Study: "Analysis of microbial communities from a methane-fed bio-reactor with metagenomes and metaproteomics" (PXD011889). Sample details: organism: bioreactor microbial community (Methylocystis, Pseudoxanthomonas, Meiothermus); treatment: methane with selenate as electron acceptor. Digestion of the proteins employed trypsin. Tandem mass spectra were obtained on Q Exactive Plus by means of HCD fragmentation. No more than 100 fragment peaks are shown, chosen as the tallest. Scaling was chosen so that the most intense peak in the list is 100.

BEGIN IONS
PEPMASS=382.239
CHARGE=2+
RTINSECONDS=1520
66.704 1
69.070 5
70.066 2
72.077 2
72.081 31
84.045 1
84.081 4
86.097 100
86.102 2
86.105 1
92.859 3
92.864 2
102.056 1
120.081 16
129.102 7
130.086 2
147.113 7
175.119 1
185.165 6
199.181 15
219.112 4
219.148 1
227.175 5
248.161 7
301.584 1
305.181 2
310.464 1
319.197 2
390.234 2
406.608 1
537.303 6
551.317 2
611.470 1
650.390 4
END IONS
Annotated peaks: immonium K-NH3 = 84.081 | immonium L/I = 86.097 | immonium F = 120.081 | y1-H2O = 129.102 | y1-NH3 = 130.086 | y1 = 147.113 | a2 = 199.181 | internal-FA = 219.112 | b2 = 227.175 | y2 = 248.161 | y3 = 319.197 | y4 = 390.234 | y5 = 537.303 | y6 = 650.390
Top candidate: ILFAATK (0.99)
Modifications: none
Molecular formula: C37H62N8O9
Monoisotopic mass: 762.4640 Da
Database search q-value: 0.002